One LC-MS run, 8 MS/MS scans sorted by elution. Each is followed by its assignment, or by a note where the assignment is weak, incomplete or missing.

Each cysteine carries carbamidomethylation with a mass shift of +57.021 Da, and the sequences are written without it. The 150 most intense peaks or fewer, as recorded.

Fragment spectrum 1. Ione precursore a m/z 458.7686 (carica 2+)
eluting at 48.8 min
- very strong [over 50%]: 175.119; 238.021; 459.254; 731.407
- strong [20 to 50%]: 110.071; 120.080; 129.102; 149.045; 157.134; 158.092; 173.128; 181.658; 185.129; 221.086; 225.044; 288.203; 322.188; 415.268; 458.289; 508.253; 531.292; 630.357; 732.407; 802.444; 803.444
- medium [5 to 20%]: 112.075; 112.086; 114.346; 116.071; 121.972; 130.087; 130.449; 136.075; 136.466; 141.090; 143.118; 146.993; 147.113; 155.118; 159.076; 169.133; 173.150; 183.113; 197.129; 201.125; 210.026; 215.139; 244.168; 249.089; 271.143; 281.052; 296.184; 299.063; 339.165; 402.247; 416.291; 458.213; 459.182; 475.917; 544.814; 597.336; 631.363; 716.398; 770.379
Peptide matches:
1. IATVENLR selected as M+1	confident, 99%
Calculated mass: 914.5185 Da; Explained intensity: 32%; Cleavages seen: 7 of 7; Species: Mycobacterium tuberculosis
Peak assignments:
| m/z | ion |
|---|---|
| 112.086 | immonium R-NH3 |
| 157.134 | a2 |
| 158.092 | y1-NH3 |
| 175.119 | y1 |
| 185.129 | b2 |
| 288.203 | y2 |
| 402.247 | y3 |
| 531.292 | y4 |
| 630.357 | y5 |
| 631.363 | y5 iso1 |
| 731.407 | y6 |
| 732.407 | y6 iso1 |
| 802.444 | y7 |
| 803.444 | y7 iso1 |

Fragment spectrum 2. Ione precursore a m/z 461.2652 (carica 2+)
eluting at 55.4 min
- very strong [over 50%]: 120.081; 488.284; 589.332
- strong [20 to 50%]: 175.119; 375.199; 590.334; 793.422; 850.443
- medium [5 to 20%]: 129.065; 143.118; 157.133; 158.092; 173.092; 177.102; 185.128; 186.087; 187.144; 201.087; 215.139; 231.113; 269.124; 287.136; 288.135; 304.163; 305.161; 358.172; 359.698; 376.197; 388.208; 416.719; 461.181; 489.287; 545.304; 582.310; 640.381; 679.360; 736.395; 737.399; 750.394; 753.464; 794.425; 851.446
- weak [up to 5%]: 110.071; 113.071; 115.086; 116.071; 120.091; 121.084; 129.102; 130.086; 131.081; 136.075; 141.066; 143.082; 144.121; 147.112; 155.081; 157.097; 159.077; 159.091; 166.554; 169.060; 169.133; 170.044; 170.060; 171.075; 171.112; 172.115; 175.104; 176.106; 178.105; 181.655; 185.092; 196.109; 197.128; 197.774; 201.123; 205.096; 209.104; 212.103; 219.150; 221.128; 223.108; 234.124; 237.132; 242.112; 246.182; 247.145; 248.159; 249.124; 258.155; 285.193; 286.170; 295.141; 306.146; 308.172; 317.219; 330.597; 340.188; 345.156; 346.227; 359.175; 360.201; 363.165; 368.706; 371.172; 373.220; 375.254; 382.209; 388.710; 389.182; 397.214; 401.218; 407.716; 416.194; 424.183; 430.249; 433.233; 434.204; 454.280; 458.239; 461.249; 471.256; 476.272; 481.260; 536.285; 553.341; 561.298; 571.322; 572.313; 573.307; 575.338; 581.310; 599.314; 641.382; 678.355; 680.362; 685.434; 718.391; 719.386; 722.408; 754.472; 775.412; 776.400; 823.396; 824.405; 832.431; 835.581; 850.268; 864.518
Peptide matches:
1. LAFTIEAR selected as M+1	fairly confident, 85%
2. LAFTIAER selected as M+1	doubtful, 10%
Calculated mass: 919.5127 Da; Explained intensity: 49%; Cleavages seen: 5 of 7; Species: Mycobacterium tuberculosis
Peak assignments for the first candidate:
| m/z | ion |
|---|---|
| 120.081 | immonium F |
| 121.084 | immonium F iso1 |
| 157.133 | a2 |
| 158.092 | y1-NH3 |
| 173.092 | internal-EA-CO |
| 175.119 | y1 |
| 185.128 | b2 |
| 187.144 | internal-TI-CO |
| 197.128 | internal-TI-H2O |
| 201.087 | internal-EA |
| 215.139 | internal-TI |
| 221.128 | internal-FT-CO |
| 231.113 | internal-FT-H2O |
| 249.124 | internal-FT |
| 358.172 | y3-NH3 |
| 359.175 | y3-NH3 iso1 |
| 359.698 | y6-H2O^2+ |
| 360.201 | y6-H2O^2+ iso1 |
| 368.706 | y6^2+ |
| 375.199 | y3 |
| 471.256 | y4-NH3 |
| 488.284 | y4 |
| 489.287 | y4 iso1 |
| 571.322 | y5-H2O |
| 572.313 | y5-NH3 |
| 589.332 | y5 |
| 590.334 | y5 iso1 |
| 718.391 | y6-H2O |
| 736.395 | y6 |
| 737.399 | y6 iso1 |

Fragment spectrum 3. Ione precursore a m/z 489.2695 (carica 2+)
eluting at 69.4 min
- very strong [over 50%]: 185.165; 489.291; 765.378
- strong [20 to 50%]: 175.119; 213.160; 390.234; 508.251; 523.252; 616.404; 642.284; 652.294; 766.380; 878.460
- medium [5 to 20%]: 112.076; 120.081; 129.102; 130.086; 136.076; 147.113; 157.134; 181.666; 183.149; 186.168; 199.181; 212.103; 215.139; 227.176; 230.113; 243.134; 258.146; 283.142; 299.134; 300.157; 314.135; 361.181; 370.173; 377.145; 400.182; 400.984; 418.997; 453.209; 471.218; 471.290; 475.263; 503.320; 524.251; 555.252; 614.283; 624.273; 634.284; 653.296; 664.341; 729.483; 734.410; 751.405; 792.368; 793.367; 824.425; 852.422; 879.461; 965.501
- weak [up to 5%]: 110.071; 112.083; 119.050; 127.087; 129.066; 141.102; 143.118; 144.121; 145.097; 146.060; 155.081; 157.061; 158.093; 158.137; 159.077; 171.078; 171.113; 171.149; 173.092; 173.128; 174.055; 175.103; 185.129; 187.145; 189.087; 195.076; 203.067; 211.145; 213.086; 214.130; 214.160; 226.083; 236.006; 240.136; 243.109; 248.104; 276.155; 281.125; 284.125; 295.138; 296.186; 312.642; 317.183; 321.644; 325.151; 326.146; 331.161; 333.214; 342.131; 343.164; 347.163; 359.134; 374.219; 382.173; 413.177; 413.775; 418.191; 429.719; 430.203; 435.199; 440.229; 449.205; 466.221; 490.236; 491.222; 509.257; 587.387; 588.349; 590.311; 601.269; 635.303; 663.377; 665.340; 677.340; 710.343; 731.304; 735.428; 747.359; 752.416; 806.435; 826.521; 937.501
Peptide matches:
1. VLLEGW[Trp->Kynurenin]EK	fairly confident, 90%
Calculated mass: 976.5229 Da; Explained intensity: 34%; Cleavages seen: 6 of 7; Species: Mycobacterium tuberculosis
Peak assignments:
| m/z | ion |
|---|---|
| 129.102 | y1-H2O |
| 130.086 | y1-NH3 |
| 147.113 | y1 |
| 185.165 | a2 |
| 186.168 | a2 iso1 |
| 213.160 | b2 |
| 258.146 | y2-H2O |
| 276.155 | y2 |
| 300.157 | internal-LEG |
| 359.134 | internal-EGW[Trp->Kynurenin]-H2O |
| 377.145 | internal-EGW[Trp->Kynurenin] |
| 449.205 | y3-NH3 |
| 523.252 | y4 |
| 524.251 | y4 iso1 |
| 634.284 | y5-H2O |
| 652.294 | y5 |
| 653.296 | y5 iso1 |
| 765.378 | y6 |
| 766.380 | y6 iso1 |
| 878.460 | y7 |
| 879.461 | y7 iso1 |

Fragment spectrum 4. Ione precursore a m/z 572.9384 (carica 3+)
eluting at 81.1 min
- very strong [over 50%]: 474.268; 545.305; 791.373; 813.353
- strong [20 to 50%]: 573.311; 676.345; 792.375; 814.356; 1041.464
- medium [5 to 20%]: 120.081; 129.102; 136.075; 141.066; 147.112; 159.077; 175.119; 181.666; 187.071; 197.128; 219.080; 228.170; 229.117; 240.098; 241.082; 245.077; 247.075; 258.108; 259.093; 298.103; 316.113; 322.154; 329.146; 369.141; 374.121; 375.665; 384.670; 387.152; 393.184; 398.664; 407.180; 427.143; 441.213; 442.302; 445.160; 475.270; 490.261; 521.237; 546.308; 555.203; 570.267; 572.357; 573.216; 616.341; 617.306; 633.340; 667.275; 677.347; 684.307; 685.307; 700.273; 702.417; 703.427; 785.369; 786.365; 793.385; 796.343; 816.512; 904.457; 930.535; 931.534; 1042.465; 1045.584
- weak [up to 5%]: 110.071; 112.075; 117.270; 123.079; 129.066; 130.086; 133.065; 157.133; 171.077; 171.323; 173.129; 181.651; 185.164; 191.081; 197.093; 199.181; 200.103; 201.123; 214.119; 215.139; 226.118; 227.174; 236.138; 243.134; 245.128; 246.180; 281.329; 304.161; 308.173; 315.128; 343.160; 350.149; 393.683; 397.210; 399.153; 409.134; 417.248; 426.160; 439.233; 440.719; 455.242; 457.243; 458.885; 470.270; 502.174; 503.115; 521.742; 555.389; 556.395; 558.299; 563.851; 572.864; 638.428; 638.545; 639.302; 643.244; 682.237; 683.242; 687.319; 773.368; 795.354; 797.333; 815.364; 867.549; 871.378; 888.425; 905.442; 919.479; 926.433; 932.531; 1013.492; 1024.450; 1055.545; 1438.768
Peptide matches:
1. IGHFDNEIDMAGLER	confident, 99%
Calculated mass: 1715.7937 Da; Explained intensity: 52%; Cleavages seen: 12 of 14; Species: Mycobacterium tuberculosis
Peak assignments:
| m/z | ion |
|---|---|
| 110.071 | immonium H |
| 120.081 | immonium F |
| 129.066 | internal-AG |
| 175.119 | y1 |
| 201.123 | internal-ID-CO |
| 215.139 | internal-EI-CO |
| 219.080 | internal-DM-CO |
| 229.117 | internal-ID |
| 243.134 | internal-EI |
| 247.075 | internal-DM |
| 304.161 | y2 |
| 308.173 | b3 |
| 398.664 | b7-NH3^2+ |
| 407.180 | b7^2+ |
| 417.248 | y3 |
| 455.242 | b4 |
| 457.243 | y4-NH3 |
| 474.268 | y4 |
| 475.270 | y4 iso1 |
| 521.237 | b9^2+ |
| 521.742 | b9^2+ iso1 |
| 545.305 | y5 |
| 546.308 | y5 iso1 |
| 570.267 | b5 |
| 676.345 | y6 |
| 677.347 | y6 iso1 |
| 684.307 | b6 |
| 685.307 | b6 iso1 |
| 773.368 | y7-H2O |
| 791.373 | y7 |
| 792.375 | y7 iso1 |
| 793.385 | y7 iso2 |
| 813.353 | b7 |
| 814.356 | b7 iso1 |
| 815.364 | b7 iso2 |
| 904.457 | y8 |
| 926.433 | b8 |
| 1024.450 | b9-NH3 |
| 1041.464 | b9 |
| 1042.465 | b9 iso1 |

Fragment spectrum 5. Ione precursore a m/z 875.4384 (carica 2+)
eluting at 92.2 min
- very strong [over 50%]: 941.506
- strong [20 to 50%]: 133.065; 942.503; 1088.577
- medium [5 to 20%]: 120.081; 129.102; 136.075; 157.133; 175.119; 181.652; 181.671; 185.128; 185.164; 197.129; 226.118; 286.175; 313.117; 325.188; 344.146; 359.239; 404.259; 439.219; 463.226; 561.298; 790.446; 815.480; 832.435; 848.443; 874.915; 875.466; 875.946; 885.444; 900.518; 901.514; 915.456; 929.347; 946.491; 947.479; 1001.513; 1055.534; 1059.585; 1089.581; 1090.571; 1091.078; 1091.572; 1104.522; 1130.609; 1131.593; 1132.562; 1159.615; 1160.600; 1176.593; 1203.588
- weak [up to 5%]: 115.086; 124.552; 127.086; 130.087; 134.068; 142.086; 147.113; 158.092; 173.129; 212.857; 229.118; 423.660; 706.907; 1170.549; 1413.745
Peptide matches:
1. LDDFQALNASLVEEGK selected as M+1	fairly confident, 90%
Calculated mass: 1747.8628 Da; Explained intensity: 11%; Cleavages seen: 8 of 15; Species: Mycobacterium tuberculosis
Peak assignments:
| m/z | ion |
|---|---|
| 120.081 | immonium F |
| 129.102 | y1-H2O |
| 130.087 | y1-NH3 |
| 147.113 | y1 |
| 229.118 | b2 |
| 344.146 | b3 |
| 561.298 | y5 |
| 832.435 | y8 |
| 946.491 | y9 |
| 1059.585 | y10 |
| 1130.609 | y11 |

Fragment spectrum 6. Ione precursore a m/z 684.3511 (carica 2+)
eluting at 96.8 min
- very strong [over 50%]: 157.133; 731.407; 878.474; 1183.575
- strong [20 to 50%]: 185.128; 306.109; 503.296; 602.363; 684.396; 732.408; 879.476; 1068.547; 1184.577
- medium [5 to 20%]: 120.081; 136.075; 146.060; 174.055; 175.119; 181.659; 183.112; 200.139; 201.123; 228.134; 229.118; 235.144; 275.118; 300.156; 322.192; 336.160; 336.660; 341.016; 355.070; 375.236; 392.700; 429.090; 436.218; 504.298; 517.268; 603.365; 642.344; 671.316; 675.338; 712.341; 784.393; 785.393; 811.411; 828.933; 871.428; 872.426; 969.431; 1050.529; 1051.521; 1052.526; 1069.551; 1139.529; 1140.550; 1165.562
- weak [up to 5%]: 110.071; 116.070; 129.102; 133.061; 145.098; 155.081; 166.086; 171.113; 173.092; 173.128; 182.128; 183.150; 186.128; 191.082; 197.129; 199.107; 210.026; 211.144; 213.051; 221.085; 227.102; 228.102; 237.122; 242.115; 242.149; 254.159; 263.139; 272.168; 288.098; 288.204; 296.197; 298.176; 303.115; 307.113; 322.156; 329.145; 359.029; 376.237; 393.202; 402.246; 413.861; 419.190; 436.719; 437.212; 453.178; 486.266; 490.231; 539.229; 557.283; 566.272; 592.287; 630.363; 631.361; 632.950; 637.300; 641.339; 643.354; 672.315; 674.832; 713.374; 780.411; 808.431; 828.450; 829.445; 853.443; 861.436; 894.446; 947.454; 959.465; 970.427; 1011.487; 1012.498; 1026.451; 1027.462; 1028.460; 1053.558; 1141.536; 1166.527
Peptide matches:
1. ALDW[Trp->Kynurenin]FEVQSIR	fairly confident, 90%
Calculated mass: 1366.6881 Da; Explained intensity: 60%; Cleavages seen: 9 of 10; Species: Mycobacterium tuberculosis
Peak assignments:
| m/z | ion |
|---|---|
| 120.081 | immonium F |
| 157.133 | a2 |
| 173.128 | internal-SI-CO |
| 175.119 | y1 |
| 183.112 | internal-SI-H2O |
| 185.128 | b2 |
| 200.139 | internal-VQ-CO |
| 201.123 | internal-SI |
| 228.134 | internal-VQ |
| 229.118 | internal-LD |
| 288.204 | y2 |
| 300.156 | b3 |
| 306.109 | internal-DW[Trp->Kynurenin] |
| 307.113 | internal-DW[Trp->Kynurenin] iso1 |
| 375.236 | y3 |
| 376.237 | y3 iso1 |
| 453.178 | internal-DW[Trp->Kynurenin]F |
| 486.266 | y4-NH3 |
| 490.231 | b4 |
| 503.296 | y4 |
| 504.298 | y4 iso1 |
| 592.287 | y9^2+ |
| 602.363 | y5 |
| 603.365 | y5 iso1 |
| 637.300 | b5 |
| 731.407 | y6 |
| 732.408 | y6 iso1 |
| 878.474 | y7 |
| 879.476 | y7 iso1 |
| 1051.521 | y8-NH3 |
| 1052.526 | y8-NH3 iso1 |
| 1068.547 | y8 |
| 1069.551 | y8 iso1 |
| 1165.562 | y9-H2O |
| 1183.575 | y9 |
| 1184.577 | y9 iso1 |

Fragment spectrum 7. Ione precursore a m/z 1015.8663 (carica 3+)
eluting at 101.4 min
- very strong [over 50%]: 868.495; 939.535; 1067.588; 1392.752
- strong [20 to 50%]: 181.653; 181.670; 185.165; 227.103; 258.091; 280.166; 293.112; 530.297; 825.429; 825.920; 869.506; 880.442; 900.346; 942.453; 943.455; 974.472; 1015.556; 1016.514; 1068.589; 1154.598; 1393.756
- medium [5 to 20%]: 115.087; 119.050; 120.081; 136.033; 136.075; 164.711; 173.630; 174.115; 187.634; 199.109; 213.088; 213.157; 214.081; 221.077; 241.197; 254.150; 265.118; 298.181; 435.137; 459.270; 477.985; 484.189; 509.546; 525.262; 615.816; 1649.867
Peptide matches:
1. LAAGGGGTLEDLVIQPCPEVQAPLQAGQVR selected as M+1	fairly confident, 90%
Calculated mass: 3043.5761 Da; Explained intensity: 61%; Cleavages seen: 9 of 29; Species: Mycobacterium tuberculosis
Peak assignments:
| m/z | ion |
|---|---|
| 185.165 | internal-LV-CO |
| 199.109 | internal-PE-CO |
| 213.157 | internal-LV |
| 227.103 | internal-PE |
| 258.091 | internal-PC |
| 459.270 | y4 |
| 525.262 | internal-PEVQA |
| 530.297 | y5 |
| 825.429 | y15^2+ |
| 868.495 | y8 |
| 869.506 | y8 iso1 |
| 880.442 | y16-H2O^2+ |
| 939.535 | y9 |
| 942.453 | b11 |
| 943.455 | b11 iso1 |
| 1067.588 | y10 |
| 1068.589 | y10 iso1 |
| 1154.598 | b13 |
| 1392.752 | y13 |
| 1393.756 | y13 iso1 |
| 1649.867 | y15 |

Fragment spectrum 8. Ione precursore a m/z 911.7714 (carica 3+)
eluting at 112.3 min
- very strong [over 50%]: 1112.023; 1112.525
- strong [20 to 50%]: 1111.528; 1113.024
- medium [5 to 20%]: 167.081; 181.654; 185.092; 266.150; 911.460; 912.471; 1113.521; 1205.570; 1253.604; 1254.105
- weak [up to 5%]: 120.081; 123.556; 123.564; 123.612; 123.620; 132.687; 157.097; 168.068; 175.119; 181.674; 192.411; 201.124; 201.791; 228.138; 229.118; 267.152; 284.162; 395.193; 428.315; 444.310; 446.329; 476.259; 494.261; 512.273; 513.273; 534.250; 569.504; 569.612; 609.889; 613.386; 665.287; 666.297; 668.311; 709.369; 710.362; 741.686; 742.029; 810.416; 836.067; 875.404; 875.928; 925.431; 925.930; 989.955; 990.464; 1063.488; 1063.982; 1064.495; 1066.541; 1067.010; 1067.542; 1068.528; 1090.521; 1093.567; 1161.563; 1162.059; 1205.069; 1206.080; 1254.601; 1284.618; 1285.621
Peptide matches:
1. EM[Oxidation]RDLLAYMENVVSDALGRYSQ[Deamidated]R	tentative, 40%
2. EMRDLLAYM[Oxidation]ENVVSDALGRYSQ[Deamidated]R	doubtful, 25%
Peak assignments for the first candidate:
| m/z | ion |
|---|---|
| 175.119 | y1 |
| 476.259 | y8^2+ |
| 710.362 | y5 |
| 1066.541 | y9 |
| 1067.542 | y9 iso1 |
| 1090.521 | b19^2+ |
| 1093.567 | y19^2+ |

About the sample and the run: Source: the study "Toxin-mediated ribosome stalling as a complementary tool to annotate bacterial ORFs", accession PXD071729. Sample source (organism): Mycobacterium tuberculosis H37Rv. enzyme=trypsin. The mass spectrometer used for acquisition was Orbitrap Eclipse.